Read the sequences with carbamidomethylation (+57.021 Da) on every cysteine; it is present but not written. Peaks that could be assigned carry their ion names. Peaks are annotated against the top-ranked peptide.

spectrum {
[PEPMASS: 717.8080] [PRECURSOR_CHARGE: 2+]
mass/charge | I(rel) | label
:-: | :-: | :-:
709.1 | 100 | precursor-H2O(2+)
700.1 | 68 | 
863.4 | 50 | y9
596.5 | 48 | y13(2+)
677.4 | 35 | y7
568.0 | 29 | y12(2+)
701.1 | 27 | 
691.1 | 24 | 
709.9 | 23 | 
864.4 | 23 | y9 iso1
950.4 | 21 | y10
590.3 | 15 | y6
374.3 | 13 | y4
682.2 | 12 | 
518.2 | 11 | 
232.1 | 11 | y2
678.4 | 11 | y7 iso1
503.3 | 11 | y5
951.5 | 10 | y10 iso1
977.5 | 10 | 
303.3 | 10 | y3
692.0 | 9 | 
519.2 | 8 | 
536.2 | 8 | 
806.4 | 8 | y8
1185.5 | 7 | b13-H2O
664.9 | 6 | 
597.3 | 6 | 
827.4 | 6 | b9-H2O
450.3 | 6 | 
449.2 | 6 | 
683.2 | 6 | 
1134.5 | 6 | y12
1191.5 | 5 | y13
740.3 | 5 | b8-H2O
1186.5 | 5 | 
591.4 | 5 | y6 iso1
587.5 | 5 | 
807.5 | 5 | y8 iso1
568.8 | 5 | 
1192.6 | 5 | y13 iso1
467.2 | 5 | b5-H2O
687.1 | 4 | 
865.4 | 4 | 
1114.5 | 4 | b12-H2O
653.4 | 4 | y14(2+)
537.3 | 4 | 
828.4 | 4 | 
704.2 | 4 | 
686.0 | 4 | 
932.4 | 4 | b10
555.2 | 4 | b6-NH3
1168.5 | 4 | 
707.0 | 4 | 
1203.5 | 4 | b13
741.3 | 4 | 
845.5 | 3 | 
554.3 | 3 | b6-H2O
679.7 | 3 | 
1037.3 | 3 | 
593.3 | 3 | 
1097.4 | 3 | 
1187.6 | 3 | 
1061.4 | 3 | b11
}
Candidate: ENGPSSGESSEAAGR (99%)
PTMs: none | Molecular formula: C54H87N19O27 | Precursor mass error: -0.3 ppm | Intensity explained: 61% | Bond coverage: 12 of 14 | Protein: Ubiquitin domain-containing protein 2 (CGI_10028885, K1RMT3) | Protein positions: 10-24 | Precursor neutral mass: 1433.601 Da

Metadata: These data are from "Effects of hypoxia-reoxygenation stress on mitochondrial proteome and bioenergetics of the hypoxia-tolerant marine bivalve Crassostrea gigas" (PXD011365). Derived from Magallana gigas. Sample details: material: gill mitochondria; extract: phosphoprotein-enriched mitochondrial proteins. The proteins had been digested by trypsin. Fragment masses are of low resolution, good to about 0.5 m/z.